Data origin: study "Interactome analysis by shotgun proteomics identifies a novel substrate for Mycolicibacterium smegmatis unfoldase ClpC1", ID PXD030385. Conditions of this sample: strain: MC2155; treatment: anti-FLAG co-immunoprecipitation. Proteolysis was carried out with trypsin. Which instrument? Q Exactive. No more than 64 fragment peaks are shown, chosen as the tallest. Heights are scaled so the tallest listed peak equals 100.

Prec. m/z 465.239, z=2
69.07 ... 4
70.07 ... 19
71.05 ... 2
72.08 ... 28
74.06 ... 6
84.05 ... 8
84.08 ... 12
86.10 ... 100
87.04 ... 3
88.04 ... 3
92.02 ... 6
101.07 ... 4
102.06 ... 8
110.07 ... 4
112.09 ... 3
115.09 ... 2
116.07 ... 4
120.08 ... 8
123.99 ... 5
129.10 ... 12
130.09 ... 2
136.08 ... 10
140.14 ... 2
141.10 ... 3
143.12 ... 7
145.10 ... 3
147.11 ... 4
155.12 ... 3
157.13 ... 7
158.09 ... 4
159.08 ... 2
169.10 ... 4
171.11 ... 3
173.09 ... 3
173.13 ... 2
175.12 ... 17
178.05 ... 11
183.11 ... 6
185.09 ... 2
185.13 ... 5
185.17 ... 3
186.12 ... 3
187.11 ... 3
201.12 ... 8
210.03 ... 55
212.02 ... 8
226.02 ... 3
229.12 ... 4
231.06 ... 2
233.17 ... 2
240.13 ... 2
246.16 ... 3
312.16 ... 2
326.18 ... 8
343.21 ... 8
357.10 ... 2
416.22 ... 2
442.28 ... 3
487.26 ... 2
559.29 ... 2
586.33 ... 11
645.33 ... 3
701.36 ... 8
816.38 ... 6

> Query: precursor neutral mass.
Neutral mass: 928.463 Da; formula: (m/z − 1.00728) × 2.

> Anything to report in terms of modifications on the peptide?
Nope.

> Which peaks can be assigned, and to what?
imm. P at 70.07, imm. V at 72.08, imm. L/I at 86.10, imm. D at 88.04, imm. R-NH3 at 112.09, internal PA-CO at 141.10, y1-NH3 at 158.09, internal PA at 169.10, y1 at 175.12, internal SV at 187.11, a2 at 201.12, b2 at 229.12, internal DD at 231.06, y2 at 246.16, y3-NH3 at 326.18, y3 at 343.21, y4 at 442.28, y6 at 586.33, y7 at 701.36, y8 at 816.38

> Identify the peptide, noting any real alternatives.
IDDGSVPAR (confidence 99%)

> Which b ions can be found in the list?
b2.

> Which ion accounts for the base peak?
The peak at m/z 86.10 is the ion imm. L/I, which here means the immonium ion of leucine or isoleucine.

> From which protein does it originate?
NAD(P)H dehydrogenase (quinone) (MSMEG_1735, A0QT69), residues 372 to 380.